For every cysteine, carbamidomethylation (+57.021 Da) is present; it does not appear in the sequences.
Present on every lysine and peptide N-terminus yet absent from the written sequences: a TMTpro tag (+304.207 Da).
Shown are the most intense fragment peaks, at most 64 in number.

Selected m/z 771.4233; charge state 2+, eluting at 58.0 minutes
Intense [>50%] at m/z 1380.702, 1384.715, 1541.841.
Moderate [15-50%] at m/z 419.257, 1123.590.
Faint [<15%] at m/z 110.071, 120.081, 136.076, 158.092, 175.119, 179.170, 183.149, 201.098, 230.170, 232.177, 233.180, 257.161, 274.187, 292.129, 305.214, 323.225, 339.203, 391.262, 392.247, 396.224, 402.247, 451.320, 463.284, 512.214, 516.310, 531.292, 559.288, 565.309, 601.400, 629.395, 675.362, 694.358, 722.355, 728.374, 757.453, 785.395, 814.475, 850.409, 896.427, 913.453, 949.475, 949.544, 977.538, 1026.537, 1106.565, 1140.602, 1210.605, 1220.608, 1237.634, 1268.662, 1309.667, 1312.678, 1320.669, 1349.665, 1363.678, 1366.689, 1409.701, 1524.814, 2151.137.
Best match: NPLQGYYQVR
P(correct): 99%
Molecular formula: C64[13C]7H109N17[15N]2O19; Calculated mass: 1540.8323 Da; Mass error: -0.1 ppm; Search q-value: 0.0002; Organism: Rattus norvegicus
Labelled peaks: 175.119 y1; 274.187 y2; 402.247 y3; 565.309 y4; 728.374 y5; 785.395 y6; 913.453 y7; 1026.537 y8; 1123.590 y9; 419.257 b1; 516.310 b2; 629.395 b3; 757.453 b4; 814.475 b5; 977.538 b6; 1140.602 b7; 1268.662 b8; 158.092 y1-17; 257.161 y2-17; 896.427 y7-17; 1106.565 y9-17; 391.262 a1; 601.400 a3; 949.544 a6; 1541.841 prec; 339.203 int. PLQ; 396.224 int. PLQG; 512.214 int. QGYY; 559.288 int. PLQGY; 722.355 int. PLQGYY; 136.076 imm(Y); 305.214 tag ion

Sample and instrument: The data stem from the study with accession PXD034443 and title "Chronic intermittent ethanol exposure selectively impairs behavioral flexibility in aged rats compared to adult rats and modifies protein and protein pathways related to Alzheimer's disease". In terms of species, the sample is from Rattus norvegicus. The proteins were cleaved with trypsin. The spectra were recorded on Q Exactive HF.